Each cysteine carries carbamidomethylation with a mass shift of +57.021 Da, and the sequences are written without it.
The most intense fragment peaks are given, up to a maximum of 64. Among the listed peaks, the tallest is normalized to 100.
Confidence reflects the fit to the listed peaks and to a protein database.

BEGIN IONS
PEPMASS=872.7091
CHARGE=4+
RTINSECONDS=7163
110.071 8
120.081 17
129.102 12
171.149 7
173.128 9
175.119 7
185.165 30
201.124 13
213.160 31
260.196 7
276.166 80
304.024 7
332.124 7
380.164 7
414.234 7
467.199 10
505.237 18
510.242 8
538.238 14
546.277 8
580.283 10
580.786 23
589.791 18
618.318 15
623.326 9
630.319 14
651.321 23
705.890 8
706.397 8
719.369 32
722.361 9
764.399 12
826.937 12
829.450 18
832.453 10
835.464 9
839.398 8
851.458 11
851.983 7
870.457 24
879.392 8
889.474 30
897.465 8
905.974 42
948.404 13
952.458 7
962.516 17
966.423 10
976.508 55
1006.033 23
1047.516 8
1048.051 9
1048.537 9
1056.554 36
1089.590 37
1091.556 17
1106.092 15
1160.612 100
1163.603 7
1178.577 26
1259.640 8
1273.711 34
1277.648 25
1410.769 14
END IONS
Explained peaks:
| m/z | ion |
|---|---|
| 110.071 | immonium H |
| 120.081 | immonium F |
| 173.128 | int. VT-CO |
| 175.119 | y1 |
| 185.165 | a2 |
| 201.124 | int. VT |
| 213.160 | b2 |
| 276.166 | y2 |
| 505.237 | y4 |
| 546.277 | b9 2+ |
| 580.786 | b10-H2O 2+ |
| 589.791 | b10 2+ |
| 618.318 | y5 |
| 630.319 | b11-H2O 2+ |
| 705.890 | y13 2+ |
| 706.397 | y13 2+ isotope |
| 719.369 | y6 |
| 826.937 | y16 2+ |
| 829.450 | b7 |
| 832.453 | y7 |
| 870.457 | y17 2+ |
| 889.474 | y8 |
| 897.465 | y18-NH3 2+ |
| 905.974 | y18 2+ |
| 962.516 | y19 2+ |
| 976.508 | b8 |
| 1006.033 | y20 2+ |
| 1048.051 | y21-NH3 2+ |
| 1056.554 | y21 2+ |
| 1089.590 | y10 |
| 1091.556 | b9 |
| 1106.092 | y22 2+ |
| 1178.577 | b10 |
| 1259.640 | b11-H2O |
| 1273.711 | y12 |
| 1277.648 | b11 |
| 1410.769 | y13 |
Ranked matches: {"LVIKDMEFDSVVTSLASGNAHIALSGLTINDTR": "99%"}
Modified residues: none
Elemental formula: C151H251N41O51S
Calculated monoisotopic mass: 3486.8028 Da
Precursor error: +1.3 ppm
Intensity explained: 70%
Backbone bonds with an ion: 22 of 32
Neutral mass: 3486.807 Da
Stretches of unproven order: L1-V2, I3-E7, G18-A20, I22-A23, L24-S25, N30-D31

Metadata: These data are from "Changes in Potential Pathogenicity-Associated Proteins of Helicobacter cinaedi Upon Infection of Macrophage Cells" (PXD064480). Sample species: Helicobacter cinaedi CCUG 18818 = ATCC BAA-847. The sample was digested using trypsin. Which instrument? Q Exactive HF.